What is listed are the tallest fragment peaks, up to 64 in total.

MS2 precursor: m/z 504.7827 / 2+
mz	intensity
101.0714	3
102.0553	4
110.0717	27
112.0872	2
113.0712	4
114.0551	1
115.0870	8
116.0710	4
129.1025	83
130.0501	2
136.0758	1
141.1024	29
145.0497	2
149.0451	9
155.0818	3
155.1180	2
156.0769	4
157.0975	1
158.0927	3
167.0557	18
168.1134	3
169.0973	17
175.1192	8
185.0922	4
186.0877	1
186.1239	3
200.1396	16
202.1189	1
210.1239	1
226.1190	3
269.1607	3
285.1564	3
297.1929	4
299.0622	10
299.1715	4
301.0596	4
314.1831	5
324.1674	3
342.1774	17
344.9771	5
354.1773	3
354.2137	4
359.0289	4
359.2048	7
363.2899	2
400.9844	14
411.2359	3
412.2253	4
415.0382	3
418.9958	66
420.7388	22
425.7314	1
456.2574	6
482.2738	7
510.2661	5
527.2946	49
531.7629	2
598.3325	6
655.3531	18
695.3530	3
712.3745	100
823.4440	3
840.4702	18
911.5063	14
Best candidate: PAKGGAPAPSR (99%)
Monoisotopic mass: 1007.5512 Da | Precursor error: -0.4 ppm | Protein match: Disintegrin and metalloproteinase domain-containing protein 8 (ADAM8, P78325) | Measured neutral mass: 1007.551 Da | Residues whose order the peaks leave open: P7-A8, P9-S10
Matched peaks: 712.3745: y8; 527.2946: y5; 141.1024: a2; 420.7388: y9 2+; 655.3531: y7; 840.4702: y9; 169.0973: b2; 342.1774: y3-NH3; 200.1396: internal-AK; 911.5063: y10; 175.1192: y1; 359.2048: y3; 482.2738: b6; 598.3325: y6; 456.2574: y10 2+; 510.2661: y5-NH3; 314.1831: internal-AKGG; 297.1929: b3; 354.2137: b4; 185.0922: internal-PS; 186.1239: internal-KG; 823.4440: y9-NH3; 158.0927: y1-NH3; 411.2359: b5; 695.3530: y8-NH3; 226.1190: internal-GAP; 112.0872: imm. R-NH3; 186.0877: internal-GGA; 157.0975: internal-PS-CO

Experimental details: The sample under study is from Homo sapiens. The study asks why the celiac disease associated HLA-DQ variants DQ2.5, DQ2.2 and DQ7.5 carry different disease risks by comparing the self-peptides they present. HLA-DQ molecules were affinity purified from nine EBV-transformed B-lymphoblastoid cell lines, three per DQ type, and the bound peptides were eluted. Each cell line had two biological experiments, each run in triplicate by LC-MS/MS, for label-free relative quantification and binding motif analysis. Conditions of this sample: strain: EBV-transformed B-lymphoblastoid cell line; material: cells; medium: RPMI with 10% fetal calf serum; extract: HLA-DQ bound peptides, anti-DQ affinity purification and acid elution; method: nano-LC C18, Q Exactive data-dependent acquisition, positive mode. These are HCD spectra.